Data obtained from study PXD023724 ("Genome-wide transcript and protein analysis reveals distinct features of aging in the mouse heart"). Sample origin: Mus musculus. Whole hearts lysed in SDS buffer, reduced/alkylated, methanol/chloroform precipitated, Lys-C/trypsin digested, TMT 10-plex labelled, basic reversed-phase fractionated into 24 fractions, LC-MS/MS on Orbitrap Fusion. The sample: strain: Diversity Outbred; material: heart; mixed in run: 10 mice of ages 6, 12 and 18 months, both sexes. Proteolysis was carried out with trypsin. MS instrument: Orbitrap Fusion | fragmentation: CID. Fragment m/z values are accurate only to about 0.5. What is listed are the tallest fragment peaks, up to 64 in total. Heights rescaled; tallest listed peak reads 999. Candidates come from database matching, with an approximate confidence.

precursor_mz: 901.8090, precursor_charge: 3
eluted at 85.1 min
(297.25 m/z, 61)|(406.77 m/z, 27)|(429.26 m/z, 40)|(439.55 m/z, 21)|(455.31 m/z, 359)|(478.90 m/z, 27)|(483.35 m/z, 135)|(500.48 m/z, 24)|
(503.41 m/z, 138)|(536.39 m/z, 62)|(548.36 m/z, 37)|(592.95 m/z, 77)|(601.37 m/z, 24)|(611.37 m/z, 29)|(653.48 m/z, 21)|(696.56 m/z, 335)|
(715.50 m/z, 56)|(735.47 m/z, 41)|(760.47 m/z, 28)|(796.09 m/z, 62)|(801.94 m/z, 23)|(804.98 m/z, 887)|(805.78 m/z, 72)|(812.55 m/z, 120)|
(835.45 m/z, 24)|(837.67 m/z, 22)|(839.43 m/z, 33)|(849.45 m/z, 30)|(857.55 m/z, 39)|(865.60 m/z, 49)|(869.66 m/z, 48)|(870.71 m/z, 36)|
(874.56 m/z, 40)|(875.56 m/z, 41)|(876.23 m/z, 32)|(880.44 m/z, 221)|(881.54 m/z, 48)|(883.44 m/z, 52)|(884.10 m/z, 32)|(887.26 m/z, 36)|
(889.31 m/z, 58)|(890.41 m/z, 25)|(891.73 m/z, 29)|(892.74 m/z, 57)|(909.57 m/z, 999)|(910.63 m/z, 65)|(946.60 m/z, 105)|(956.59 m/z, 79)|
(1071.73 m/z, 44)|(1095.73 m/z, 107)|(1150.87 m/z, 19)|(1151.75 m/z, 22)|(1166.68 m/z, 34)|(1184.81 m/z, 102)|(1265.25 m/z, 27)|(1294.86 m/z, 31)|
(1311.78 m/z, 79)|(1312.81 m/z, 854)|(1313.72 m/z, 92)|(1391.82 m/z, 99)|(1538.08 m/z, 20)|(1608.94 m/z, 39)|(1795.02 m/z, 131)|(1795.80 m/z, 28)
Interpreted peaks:
503.41,y4
715.50,y6
812.55,y7
406.77,y7^2
909.57,y8
455.31,y8^2
1095.73,y9
548.36,y9^2
1391.82,y12
696.56,y12^2
874.56,y15^2
500.48,b3
857.55,b6
956.59,b7
1071.73,b8
1184.81,b9
1312.81,b10
1608.94,b13
804.98,b13^2
1795.02,b14
946.60,b15^2
1151.75,b19^2
1265.25,b21^2
865.60,y15-H2O^2
483.35,b3-NH3
796.09,b13-H2O^2
910.63,y8 M+1
1313.72,b10 M+1
Possible sequences:
1) [TMT6plex]-AAQTQQVDLQPQAWPPPDTQVR, probability 0.99
Mods: a TMT 6/10/11-plex tag on the N-terminus | Elemental formula: C116[13C]4H188N33[15N]O37 | Precursor mass error: +2.7 ppm | Matched intensity: 76% | Backbone bonds with an ion: 13 of 21 | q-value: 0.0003 | Species: Mus musculus | Order not fixed by the main ion series: A1-Q3, T4-Q6, P11-A13, P17-D18, Q20-V21